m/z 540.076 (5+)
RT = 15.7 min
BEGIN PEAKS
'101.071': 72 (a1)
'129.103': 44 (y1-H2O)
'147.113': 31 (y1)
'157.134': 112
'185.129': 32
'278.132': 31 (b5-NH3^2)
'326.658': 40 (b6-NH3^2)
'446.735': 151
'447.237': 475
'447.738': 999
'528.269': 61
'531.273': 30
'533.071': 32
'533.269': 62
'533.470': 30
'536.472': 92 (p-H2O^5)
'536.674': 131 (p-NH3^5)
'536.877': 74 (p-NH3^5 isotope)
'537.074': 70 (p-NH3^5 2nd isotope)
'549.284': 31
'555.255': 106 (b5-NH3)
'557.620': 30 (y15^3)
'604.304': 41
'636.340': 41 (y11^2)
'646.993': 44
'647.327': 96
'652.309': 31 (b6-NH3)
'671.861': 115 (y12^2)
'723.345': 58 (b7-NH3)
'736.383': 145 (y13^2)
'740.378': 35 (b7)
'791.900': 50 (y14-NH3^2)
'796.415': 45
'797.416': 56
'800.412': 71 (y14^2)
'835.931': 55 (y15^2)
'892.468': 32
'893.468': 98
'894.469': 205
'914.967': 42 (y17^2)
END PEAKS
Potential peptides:
  QTARDPAQGTAQEAAEEARRESVPK, probability 90%
Formula: C109H182N38O42 | Cleavages seen: 8 of 24 | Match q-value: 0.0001 | Measured neutral mass: 2695.344 Da | Residues the ladder does not order: Q1-A7, G9-T10, A15-P24

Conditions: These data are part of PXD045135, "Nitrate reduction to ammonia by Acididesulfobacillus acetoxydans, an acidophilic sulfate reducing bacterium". The biological material was derived from Acididesulfobacillus acetoxydans. Sample details: strain: DSM 29876; material: cells; medium: anoxic basal medium with glycerol and yeast extract; time: mid-exponential phase; treatment: sulfate as electron acceptor (20 mM sulfate). Protein digestion was performed with trypsin. Instrument used: Orbitrap Exploris 480. Fragmentation used: HCD.